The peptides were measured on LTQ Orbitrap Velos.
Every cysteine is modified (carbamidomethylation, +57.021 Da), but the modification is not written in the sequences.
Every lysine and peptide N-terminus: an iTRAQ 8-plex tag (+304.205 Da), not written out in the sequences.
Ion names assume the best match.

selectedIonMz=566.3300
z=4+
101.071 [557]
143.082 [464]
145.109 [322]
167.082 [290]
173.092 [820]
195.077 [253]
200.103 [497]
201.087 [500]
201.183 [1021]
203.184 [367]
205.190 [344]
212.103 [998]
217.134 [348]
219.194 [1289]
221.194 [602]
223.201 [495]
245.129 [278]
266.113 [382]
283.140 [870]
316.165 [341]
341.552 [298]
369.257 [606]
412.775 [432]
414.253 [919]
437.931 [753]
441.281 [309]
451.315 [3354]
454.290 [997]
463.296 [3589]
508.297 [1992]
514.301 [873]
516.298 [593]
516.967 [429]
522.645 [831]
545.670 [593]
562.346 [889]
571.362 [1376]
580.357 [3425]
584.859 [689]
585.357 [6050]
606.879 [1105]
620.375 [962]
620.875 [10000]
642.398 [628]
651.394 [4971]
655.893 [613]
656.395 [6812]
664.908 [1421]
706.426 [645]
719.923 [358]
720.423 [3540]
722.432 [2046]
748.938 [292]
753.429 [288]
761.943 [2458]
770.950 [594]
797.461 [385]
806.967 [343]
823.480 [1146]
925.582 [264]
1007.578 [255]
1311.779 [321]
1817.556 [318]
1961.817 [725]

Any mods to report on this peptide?
No, none.

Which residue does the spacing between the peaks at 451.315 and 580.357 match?
The gap amounts to 129.042; the matching residue is glutamate (E) at residue mass 129.043.

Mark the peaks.
y1 451.32, y2 580.36, y3 651.39, y4 722.43, y5 823.48, b1²⁺ 369.26, b2²⁺ 412.78, b3 925.58, b3²⁺ 463.30, b5²⁺ 585.36, b6²⁺ 620.88, b7 1311.78, b7²⁺ 656.40, b8²⁺ 720.42, b9²⁺ 770.95, y2-H2O 562.35, b3-H2O²⁺ 454.29, b9-H2O²⁺ 761.94, b10-H2O²⁺ 797.46, AA internal 143.08, TA internal 173.09, AQ internal 200.10, AE internal 201.09, PF-CO internal 217.13, PF internal 245.13, PFA internal 316.17, Imm-Q 101.07

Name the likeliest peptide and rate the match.
KSTPFAAQTAAEK
How sure: 99%
Lower-ranked matches: none found

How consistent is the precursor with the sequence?
The calculated m/z comes out at 566.3360, for an error of -10.5 ppm.

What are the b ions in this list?
b1, b2, b3, b5, b6, b7, b8 and b9.

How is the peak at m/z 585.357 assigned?
Assignment for m/z 585.357: b5²⁺, i.e. the first 5 residues (KSTPF), charge 2+.

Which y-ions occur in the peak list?
y1, y2, y3, y4 and y5.